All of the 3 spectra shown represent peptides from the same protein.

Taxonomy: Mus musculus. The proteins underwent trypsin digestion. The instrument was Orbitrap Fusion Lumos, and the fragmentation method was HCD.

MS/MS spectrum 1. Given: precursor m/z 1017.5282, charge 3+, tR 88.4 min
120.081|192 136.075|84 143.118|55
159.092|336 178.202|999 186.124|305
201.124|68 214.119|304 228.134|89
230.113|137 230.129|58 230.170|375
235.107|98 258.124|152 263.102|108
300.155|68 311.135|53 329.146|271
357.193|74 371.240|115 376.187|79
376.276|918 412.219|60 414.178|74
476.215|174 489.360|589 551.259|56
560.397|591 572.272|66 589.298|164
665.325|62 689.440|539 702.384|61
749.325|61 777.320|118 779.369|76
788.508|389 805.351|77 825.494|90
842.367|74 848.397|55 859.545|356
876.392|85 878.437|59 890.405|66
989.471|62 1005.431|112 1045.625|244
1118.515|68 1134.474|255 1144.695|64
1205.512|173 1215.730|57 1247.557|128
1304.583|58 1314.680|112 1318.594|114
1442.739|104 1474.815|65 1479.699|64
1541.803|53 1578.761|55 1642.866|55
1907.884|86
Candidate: NVDFLIAEYFEHVEEAVWAVEALK[TMT6plex]
Confidence in the match: 0.99
Assigned peaks: 376.28 = y1 | 560.40 = y3 | 489.36 = y2 | 689.44 = y4 | 788.51 = y5 | 230.17 = whole tag | 859.55 = y6 | 159.09 = imm(W) | 186.12 = a2 | 214.12 = b2 | 329.15 = b3 | 1045.63 = y7 | 120.08 = imm(F) | 476.22 = b4 | 589.30 = b5 | 258.12 = WA internal | 263.10 = DF internal | 235.11 = DF-CO internal | 136.08 = imm(Y) | 376.19 = DFL internal | 414.18 = FEH internal | 357.19 = AVW internal | 300.16 = EAV internal | 572.27 = b5-NH3 | 1144.70 = y8 | 702.38 = b6 | 230.13 = WA-CO internal | 1215.73 = y9 | 311.14 = b3-H2O

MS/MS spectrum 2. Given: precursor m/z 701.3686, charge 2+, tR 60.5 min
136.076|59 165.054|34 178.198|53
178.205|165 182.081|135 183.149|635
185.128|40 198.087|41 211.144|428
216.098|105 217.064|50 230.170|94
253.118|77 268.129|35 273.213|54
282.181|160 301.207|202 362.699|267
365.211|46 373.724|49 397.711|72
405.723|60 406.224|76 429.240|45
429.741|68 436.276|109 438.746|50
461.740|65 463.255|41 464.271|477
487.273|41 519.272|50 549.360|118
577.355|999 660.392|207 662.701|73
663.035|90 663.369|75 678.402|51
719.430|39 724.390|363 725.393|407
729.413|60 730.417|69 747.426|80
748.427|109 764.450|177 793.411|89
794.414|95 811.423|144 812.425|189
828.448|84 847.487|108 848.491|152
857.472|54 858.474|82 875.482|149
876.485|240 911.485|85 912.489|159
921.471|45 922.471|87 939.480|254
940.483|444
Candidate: [TMT6plex]-AYLM[Oxidation]SQPLAY
Confidence in the match: 0.99
Assigned peaks: 577.36 = b3 | 464.27 = b2 | 724.39 = b4 | 939.48 = b6 | 660.39 = b4-CH4SO | 301.21 = b1 | 282.18 = PLA internal | 875.48 = b6-CH4SO | 811.42 = b5 | 182.08 = y1 | 549.36 = a3 | 436.28 = a2 | 230.17 = whole tag | 793.41 = b5-H2O | 911.49 = a6 | 747.43 = b5-CH4SO | 253.12 = y2 | 136.08 = imm(Y) | 273.21 = a1 | 921.47 = b6-H2O | 463.26 = y4

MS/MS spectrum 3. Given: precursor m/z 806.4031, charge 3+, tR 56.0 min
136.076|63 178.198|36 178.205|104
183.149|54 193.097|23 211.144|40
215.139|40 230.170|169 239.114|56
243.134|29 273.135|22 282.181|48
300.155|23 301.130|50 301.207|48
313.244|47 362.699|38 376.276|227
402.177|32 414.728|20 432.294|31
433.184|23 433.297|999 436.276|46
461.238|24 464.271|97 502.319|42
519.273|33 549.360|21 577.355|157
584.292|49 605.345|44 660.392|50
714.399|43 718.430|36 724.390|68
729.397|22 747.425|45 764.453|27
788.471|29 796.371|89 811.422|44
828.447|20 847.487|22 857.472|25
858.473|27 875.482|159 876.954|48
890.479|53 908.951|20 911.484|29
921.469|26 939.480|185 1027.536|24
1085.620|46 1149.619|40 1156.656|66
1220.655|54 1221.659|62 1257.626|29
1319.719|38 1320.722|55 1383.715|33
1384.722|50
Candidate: [TMT6plex]-AYLM[Oxidation]SQPLAYHTPDC[Trioxidation]GK[TMT6plex]
Confidence in the match: 0.90
Assigned peaks: 433.30 = y2 | 376.28 = y1 | 939.48 = b6 | 230.17 = whole tag | 875.48 = b6-CH4SO | 577.36 = b3 | 464.27 = b2 | 796.37 = y5 | 724.39 = b4 | 1156.66 = b9-CH4SO | 136.08 = imm(Y) | 1221.66 = b9 iso1 | 239.11 = HT internal | 1320.72 = b10-CH4SO iso1 | 183.15 = PL-CO internal | 1220.66 = b9 | 301.13 = YH internal | 1384.72 = b10 iso1 | 660.39 = b4-CH4SO | 584.29 = y3 | 301.21 = b1 | 282.18 = PLA internal | 436.28 = a2 | 1085.62 = b8-CH4SO | 747.43 = b5-CH4SO | 811.42 = b5 | 211.14 = PL internal | 1149.62 = b8 | 1319.72 = b10-CH4SO | 1383.72 = b10 | 402.18 = YHT internal | 911.48 = a6 | 921.47 = b6-H2O | 273.14 = YH-CO internal | 549.36 = a3 | 908.95 = b14-NH3++

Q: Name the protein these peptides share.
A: Betaine--homocysteine S-methyltransferase 1 (Bhmt, O35490).

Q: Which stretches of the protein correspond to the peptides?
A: NVDFLIAEYFEHVEEAVWAVEALK (152-175), AYLMSQPLAY (242-251), AYLMSQPLAYHTPDCGK (242-258).

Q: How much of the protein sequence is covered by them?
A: The protein has 407 residues and they cover 41 of them (10%).